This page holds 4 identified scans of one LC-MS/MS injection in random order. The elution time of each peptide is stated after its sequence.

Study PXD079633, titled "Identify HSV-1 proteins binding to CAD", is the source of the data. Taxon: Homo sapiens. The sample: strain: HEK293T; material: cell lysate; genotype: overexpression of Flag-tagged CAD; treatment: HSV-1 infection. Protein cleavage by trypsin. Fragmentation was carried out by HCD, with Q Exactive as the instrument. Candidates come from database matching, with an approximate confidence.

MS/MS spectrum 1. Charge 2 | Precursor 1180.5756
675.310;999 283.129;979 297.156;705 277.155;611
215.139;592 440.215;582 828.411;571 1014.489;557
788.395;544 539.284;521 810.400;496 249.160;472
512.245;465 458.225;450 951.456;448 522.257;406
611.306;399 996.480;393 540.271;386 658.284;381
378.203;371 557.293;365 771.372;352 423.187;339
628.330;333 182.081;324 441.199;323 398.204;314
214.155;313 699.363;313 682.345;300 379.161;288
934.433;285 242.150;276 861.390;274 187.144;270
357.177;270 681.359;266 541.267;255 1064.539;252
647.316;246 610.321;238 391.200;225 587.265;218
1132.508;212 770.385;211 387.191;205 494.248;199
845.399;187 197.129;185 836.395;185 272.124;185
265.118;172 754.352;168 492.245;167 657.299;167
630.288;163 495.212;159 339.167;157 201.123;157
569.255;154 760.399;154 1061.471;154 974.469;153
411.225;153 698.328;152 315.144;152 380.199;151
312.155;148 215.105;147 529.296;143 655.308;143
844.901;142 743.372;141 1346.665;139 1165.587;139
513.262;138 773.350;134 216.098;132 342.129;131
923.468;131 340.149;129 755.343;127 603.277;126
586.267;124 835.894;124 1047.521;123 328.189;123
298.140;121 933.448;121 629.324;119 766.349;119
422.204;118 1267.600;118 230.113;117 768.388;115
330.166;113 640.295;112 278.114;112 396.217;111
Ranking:
#1 QIDTVAAEWPAQTNYLYLTY: high
Peak identities:
182.081,y1+
283.129,y2+
396.217,y3+
1346.665,y11+
242.150,b2+
357.177,b3+
458.225,b4+
557.293,b5+
628.330,b6+
699.363,b7+
828.411,b8+
1014.489,b9+
265.118,y2-H2O+
378.203,y3-H2O+
541.267,y4-H2O+
339.167,b3-H2O+
340.149,b3-NH3+
440.215,b4-H2O+
441.199,b4-NH3+
539.284,b5-H2O+
540.271,b5-NH3+
610.321,b6-H2O+
611.306,b6-NH3+
681.359,b7-H2O+
682.345,b7-NH3+
810.400,b8-H2O+
996.480,b9-H2O+
214.155,a2+
529.296,a5+
272.124,internal AAE
297.156,internal PAQ
312.155,internal IDT-H2O
330.166,internal IDT
379.161,internal TNY
387.191,internal DTVA
391.200,internal NYL
398.204,internal PAQT
492.245,internal TNYL
512.245,internal PAQTN
675.310,internal PAQTNY
Eluted at 45.7 min

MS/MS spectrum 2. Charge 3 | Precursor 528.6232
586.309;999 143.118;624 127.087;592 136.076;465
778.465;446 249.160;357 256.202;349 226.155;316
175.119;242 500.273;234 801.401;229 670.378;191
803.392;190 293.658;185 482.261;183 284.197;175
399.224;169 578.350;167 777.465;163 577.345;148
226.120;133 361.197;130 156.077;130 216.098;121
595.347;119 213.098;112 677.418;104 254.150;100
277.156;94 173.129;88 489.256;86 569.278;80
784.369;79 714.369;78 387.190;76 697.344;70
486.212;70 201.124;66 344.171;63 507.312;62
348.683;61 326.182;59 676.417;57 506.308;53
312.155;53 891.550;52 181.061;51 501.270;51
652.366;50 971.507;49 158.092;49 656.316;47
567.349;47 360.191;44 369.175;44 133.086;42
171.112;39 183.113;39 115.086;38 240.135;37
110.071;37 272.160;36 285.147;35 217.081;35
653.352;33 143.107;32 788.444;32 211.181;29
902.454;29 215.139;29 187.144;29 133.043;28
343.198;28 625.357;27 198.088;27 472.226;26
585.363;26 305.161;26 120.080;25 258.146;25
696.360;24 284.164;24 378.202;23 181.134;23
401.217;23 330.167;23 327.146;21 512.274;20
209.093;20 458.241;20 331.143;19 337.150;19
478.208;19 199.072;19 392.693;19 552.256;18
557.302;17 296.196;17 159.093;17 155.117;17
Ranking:
#1 (+57.02)-LLDTIGISQPQWR: fairly high
Peak identities:
175.119,y1+
361.197,y2+
489.256,y3+
586.309,y4+
293.658,y4++
714.369,y5+
801.401,y6+
971.507,y8+
171.112,b1+
284.197,b2+
399.224,b3+
500.273,b4+
670.378,b6+
158.092,y1-NH3+
344.171,y2-NH3+
472.226,y3-NH3+
569.278,y4-NH3+
285.147,y4-NH3++
697.344,y5-NH3+
784.369,y6-NH3+
392.693,y6-NH3++
482.261,b4-H2O+
595.347,b5-H2O+
652.366,b6-H2O+
143.118,a1+
256.202,a2+
173.129,internal IS-CO
183.113,internal IS-H2O
187.144,internal TI-CO
198.088,internal SQ-H2O
199.072,internal DT-H2O
201.124,internal IS
215.139,internal TI
216.098,internal SQ
217.081,internal DT
226.120,internal QP
240.135,internal GIS-H2O
254.150,internal TIG-H2O
258.146,internal GIS
272.160,internal TIG
312.155,internal LDT-H2O
330.167,internal LDT
387.190,internal DTIG
159.093,imm(W)
Eluted at 36.1 min

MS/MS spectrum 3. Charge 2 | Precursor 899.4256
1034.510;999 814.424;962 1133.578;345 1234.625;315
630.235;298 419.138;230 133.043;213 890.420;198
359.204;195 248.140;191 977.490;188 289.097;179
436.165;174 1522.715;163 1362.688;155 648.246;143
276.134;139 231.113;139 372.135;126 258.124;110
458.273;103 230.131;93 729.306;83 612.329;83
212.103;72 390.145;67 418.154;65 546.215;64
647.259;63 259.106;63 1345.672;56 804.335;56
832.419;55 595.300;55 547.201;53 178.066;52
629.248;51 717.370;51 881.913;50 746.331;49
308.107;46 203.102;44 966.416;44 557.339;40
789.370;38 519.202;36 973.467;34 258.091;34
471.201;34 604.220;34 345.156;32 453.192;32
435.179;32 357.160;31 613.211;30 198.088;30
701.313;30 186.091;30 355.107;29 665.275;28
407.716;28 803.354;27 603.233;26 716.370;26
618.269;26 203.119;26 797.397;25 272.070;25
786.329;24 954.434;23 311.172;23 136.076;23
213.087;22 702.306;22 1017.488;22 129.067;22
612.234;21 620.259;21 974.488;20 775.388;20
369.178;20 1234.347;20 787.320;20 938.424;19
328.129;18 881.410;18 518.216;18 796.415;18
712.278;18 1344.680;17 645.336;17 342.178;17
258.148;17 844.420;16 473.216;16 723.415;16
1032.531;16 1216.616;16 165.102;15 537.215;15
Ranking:
#1 QFC(+57.02)QTVGYPC(+57.02)VVRPS: high
Peak identities:
203.102,y2+
359.204,y3+
458.273,y4+
557.339,y5+
717.370,y6+
814.424,y7+
407.716,y7++
977.490,y8+
1034.510,y9+
1133.578,y10+
1234.625,y11+
1362.688,y12+
1522.715,y13+
276.134,b2+
436.165,b3+
665.275,b5+
342.178,y3-NH3+
796.415,y7-H2O+
797.397,y7-NH3+
1017.488,y9-NH3+
1216.616,y11-H2O+
1344.680,y12-H2O+
258.124,b2-H2O+
259.106,b2-NH3+
418.154,b3-H2O+
419.138,b3-NH3+
546.215,b4-H2O+
547.201,b4-NH3+
647.259,b5-H2O+
648.246,b5-NH3+
746.331,b6-H2O+
803.354,b7-H2O+
804.335,b7-NH3+
966.416,b8-H2O+
789.370,b13-H2O++
248.140,a2+
890.420,prec-H2O++
258.091,internal PC(+57.02)
289.097,internal C(+57.02)Q
308.107,internal FC(+57.02)
357.160,internal PC(+57.02)V
372.135,internal C(+57.02)QT-H2O
390.145,internal C(+57.02)QT
537.215,internal FC(+57.02)QT
612.329,internal PC(+57.02)VVR
133.043,imm(C(cam))
136.076,imm(Y)
Eluted at 30.2 min

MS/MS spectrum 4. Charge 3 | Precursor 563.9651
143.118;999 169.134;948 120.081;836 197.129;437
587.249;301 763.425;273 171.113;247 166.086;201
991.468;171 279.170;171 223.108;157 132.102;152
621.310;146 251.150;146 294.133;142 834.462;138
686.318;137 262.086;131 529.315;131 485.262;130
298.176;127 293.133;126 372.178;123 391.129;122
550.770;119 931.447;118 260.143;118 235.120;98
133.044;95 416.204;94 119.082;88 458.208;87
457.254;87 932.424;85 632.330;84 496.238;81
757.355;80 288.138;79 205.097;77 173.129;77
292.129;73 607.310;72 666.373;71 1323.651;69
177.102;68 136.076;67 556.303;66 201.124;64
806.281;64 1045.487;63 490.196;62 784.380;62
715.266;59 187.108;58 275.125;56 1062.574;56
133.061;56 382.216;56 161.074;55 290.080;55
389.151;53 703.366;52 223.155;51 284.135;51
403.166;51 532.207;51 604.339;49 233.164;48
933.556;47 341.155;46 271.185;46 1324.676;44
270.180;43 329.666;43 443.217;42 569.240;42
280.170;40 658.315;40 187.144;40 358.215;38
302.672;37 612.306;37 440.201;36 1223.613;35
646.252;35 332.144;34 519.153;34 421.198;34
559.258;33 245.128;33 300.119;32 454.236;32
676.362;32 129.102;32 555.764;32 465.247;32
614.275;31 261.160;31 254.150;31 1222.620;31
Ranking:
#1 GLPVTC(+57.02)EVAPHHLFL: high
Peak identities:
132.102,y1+
279.170,y2+
529.315,y4+
666.373,y5+
763.425,y6+
382.216,y6++
834.462,y7+
1062.574,y9+
1323.651,y11+
171.113,b2+
757.355,b7+
261.160,y2-H2O+
143.118,a2+
298.176,internal PVT
372.178,internal PHH
389.151,internal C(+57.02)EV
391.129,internal TC(+57.02)E
443.217,internal APHH
458.208,internal PVTC(+57.02)
485.262,internal PHHL
490.196,internal VTC(+57.02)E
587.249,internal PVTC(+57.02)E
632.330,internal PHHLF
686.318,internal PVTC(+57.02)EV
120.081,imm(F)
133.044,imm(C(cam))
Eluted at 33.2 min